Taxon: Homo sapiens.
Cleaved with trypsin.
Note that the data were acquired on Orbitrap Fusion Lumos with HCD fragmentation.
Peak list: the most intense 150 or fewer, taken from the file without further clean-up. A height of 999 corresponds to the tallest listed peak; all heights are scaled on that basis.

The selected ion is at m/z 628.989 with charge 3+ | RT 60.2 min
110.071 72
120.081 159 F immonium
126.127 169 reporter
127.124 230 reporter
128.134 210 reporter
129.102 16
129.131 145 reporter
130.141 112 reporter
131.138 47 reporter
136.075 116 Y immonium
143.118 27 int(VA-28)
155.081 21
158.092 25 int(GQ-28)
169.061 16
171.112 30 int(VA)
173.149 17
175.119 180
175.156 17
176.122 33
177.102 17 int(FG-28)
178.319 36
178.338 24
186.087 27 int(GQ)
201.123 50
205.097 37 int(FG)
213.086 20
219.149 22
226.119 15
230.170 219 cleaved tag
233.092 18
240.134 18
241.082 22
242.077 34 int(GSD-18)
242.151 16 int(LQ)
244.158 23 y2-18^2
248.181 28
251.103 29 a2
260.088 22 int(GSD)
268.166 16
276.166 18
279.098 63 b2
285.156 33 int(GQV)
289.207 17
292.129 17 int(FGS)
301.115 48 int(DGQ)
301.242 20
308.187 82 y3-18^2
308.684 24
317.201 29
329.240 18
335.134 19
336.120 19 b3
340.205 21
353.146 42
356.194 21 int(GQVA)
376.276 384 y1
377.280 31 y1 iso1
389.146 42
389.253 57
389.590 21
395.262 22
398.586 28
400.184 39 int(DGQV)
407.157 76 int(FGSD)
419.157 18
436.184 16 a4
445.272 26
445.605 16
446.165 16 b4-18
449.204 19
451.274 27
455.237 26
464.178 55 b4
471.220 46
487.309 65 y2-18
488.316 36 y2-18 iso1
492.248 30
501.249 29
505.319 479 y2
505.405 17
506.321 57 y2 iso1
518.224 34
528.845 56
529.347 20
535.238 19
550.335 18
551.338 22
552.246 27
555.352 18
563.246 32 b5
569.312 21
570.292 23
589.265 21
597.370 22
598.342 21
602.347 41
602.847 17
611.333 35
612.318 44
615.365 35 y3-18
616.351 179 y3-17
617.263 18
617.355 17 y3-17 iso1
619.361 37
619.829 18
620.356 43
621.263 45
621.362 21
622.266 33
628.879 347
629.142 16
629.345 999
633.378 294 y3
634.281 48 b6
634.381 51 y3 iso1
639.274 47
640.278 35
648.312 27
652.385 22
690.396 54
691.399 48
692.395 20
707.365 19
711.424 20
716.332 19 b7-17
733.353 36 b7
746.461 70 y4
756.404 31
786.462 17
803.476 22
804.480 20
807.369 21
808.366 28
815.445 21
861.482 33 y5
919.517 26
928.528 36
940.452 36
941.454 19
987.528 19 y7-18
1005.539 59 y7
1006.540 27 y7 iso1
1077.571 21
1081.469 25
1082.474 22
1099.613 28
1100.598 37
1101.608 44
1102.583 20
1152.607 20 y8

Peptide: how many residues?
15 residues in total.

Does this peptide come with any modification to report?
Reportable modification: yes; a TMT 6/10/11-plex tag on K15.

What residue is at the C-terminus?
Lysine (K)

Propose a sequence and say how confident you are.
{"YDGQVAVFGSDLQEK(tmt)": 0.99}

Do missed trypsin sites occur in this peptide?
None were missed.